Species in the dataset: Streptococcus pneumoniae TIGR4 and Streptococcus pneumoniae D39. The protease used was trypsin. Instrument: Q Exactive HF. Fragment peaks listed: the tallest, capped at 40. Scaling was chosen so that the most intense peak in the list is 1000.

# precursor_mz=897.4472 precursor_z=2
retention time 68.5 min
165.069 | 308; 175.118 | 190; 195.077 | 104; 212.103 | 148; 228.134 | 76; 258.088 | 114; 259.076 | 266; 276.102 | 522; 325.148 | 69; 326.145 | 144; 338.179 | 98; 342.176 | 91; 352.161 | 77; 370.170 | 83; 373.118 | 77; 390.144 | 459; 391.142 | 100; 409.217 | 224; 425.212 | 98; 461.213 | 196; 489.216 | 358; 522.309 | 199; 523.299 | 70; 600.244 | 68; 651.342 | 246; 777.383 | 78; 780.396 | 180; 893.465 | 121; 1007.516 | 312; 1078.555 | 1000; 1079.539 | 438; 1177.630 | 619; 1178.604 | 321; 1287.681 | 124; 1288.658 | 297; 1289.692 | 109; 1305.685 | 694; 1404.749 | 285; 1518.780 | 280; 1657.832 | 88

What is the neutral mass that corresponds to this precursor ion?
1792.880 Da, where the mass equals 2 times (m/z − 1.00728).

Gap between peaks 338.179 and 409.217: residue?
Observed 71.038, residue mass 71.037, matched to alanine (A).

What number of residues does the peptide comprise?
It contains 15 residues.

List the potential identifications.
M[Oxidation]QNVQVANLEEIAYR
Match probability: 0.99

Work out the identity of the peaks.
y1 +R at 175.12 | y2 +Y at 338.18 | y3 +A at 409.22 | y4 +I at 522.31 | y5 +E at 651.34 | y6 +E at 780.40 | y7 +L at 893.47 | y8 +N at 1007.52 | y9 +A at 1078.56 | y10 +V at 1177.63 | y11 +Q at 1305.69 | y12 +V at 1404.75 | y13 +N at 1518.78 | b2 +M[Oxidation]Q at 276.10 | b3 +N at 390.14 | b4 +V at 489.22 | y11-H2O at 1287.68 | y11-NH3 at 1288.66 | b2-CH4SO at 212.10 | b2-H2O at 258.09 | b2-NH3 at 259.08 | b3-CH4SO at 326.15 | b3-NH3 at 373.12 | b4-CH4SO at 425.21 | b5-NH3 at 600.24 | internal VQ at 228.13 | internal QNV at 342.18

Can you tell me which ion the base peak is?
It is y9 at m/z 1078.555: the last 9 residues (ANLEEIAYR), charge 1+.